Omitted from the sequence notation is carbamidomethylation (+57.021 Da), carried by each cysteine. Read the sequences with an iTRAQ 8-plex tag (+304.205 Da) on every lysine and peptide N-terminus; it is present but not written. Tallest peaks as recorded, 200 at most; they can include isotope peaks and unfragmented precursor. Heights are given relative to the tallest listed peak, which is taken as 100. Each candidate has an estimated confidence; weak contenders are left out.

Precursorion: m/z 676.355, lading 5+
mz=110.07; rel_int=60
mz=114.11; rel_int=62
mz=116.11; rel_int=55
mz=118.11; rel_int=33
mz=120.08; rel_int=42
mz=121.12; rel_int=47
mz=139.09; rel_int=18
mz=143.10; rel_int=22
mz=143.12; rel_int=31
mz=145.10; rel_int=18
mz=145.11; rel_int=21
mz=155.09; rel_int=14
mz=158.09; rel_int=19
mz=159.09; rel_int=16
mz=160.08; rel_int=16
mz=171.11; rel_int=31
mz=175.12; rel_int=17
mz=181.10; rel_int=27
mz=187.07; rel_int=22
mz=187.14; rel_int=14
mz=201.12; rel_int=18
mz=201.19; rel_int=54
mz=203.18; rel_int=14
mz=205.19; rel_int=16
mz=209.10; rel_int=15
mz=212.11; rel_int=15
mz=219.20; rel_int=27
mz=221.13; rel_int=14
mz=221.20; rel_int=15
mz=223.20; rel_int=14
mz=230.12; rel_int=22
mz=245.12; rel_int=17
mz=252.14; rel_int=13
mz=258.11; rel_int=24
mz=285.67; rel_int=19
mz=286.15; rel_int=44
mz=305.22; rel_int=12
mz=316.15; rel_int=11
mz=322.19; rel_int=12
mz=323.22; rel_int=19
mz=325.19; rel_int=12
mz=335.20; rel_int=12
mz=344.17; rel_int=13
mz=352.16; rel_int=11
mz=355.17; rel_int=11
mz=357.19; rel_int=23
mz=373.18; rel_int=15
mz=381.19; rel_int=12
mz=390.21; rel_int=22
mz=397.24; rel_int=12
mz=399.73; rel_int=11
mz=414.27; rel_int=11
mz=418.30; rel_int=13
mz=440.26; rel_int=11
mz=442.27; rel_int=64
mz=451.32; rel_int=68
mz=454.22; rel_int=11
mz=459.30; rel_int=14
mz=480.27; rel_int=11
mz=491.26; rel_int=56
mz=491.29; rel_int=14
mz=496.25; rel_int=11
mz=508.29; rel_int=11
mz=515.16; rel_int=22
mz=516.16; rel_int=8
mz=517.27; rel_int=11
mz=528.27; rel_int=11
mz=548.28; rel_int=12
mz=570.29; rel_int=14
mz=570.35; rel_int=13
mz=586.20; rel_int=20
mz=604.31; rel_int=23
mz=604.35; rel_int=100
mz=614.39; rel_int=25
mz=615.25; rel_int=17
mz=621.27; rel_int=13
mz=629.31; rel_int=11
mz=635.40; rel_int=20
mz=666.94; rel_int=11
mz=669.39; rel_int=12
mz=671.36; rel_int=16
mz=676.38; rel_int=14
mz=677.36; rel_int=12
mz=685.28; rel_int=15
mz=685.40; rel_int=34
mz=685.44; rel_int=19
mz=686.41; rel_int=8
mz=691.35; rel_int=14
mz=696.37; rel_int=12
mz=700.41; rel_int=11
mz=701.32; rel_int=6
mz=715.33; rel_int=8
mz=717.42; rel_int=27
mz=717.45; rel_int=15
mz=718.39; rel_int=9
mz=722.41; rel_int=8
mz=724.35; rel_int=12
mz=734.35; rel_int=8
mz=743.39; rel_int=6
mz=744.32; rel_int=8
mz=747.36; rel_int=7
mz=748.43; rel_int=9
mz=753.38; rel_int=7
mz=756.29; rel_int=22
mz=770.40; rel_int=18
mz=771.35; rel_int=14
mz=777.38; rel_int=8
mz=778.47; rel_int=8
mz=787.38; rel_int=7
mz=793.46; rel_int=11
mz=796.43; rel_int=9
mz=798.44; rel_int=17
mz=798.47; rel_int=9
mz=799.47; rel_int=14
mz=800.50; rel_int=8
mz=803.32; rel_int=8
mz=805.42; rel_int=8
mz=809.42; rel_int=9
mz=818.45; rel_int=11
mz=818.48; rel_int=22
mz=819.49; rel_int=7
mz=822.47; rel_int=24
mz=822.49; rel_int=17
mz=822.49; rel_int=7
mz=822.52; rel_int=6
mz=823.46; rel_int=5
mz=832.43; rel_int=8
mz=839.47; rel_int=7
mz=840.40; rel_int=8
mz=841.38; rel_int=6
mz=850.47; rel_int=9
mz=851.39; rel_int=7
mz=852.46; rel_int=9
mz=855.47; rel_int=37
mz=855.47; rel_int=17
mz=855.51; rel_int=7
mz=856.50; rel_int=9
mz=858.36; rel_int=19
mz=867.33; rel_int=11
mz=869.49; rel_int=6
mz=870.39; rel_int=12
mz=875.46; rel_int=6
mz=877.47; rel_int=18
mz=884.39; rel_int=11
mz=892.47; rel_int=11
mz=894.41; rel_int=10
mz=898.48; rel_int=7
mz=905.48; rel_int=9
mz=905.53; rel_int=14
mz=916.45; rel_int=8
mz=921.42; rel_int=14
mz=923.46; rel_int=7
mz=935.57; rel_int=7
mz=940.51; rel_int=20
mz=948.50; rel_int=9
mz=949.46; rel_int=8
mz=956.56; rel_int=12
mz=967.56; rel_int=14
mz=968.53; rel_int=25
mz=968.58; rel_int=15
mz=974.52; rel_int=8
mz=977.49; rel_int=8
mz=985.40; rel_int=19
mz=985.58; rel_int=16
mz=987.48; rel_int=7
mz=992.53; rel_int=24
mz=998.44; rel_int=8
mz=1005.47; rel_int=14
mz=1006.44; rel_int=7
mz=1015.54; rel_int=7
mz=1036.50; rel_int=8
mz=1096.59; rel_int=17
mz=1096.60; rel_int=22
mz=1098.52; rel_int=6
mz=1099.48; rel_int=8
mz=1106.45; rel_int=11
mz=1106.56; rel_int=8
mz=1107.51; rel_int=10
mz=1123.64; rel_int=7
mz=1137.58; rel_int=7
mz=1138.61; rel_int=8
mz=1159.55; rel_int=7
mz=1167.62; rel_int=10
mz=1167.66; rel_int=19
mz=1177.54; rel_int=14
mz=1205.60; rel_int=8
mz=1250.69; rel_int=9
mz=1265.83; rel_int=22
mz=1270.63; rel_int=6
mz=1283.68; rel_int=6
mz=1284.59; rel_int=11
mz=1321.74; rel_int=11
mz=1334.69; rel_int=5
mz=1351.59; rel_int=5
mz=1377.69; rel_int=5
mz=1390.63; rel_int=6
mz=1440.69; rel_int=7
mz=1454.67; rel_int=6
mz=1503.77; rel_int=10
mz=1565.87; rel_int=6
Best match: HQVEGLQATFSGVHSFQDLSSTILTQSR (prob. 99%)
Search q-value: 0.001
Protein match: Perilipin (PLIN3, A0ABI8AS21)
Residues: 374-401
Measured neutral mass: 3376.739 Da
Residues whose order the peaks leave open: T9-H14, S15-L19, Q26-S27
Peaks accounted for: 175.12 (y1), 390.21 (y3), 491.26 (y4), 604.35 (y5), 717.42 (y6), 818.48 (y7), 992.53 (y9), 1205.60 (y22^2), 442.27 (b1), 285.67 (b2^2), 669.39 (b3), 335.20 (b3^2), 798.44 (b4), 399.73 (b4^2), 855.47 (b5), 1096.60 (b7), 1167.66 (b8), 898.48 (b14^2), 158.09 (y1-NH3), 245.12 (y2-NH3), 373.18 (y3-NH3), 974.52 (y9-H2O), 1250.69 (b9-H2O), 743.39 (b11-NH3^2), 414.27 (a1), 316.15 (internal DLS), 110.07 (immonium H), 114.11 (tag reporter), 116.11 (tag reporter), 118.11 (tag reporter), 121.12 (tag reporter)

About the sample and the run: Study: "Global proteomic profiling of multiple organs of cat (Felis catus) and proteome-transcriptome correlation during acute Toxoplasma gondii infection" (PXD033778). Taxonomy: Felis catus. Sample details: time: 7 days post-infection. The protein sample was treated with trypsin for digestion. Data acquired on TripleTOF 5600.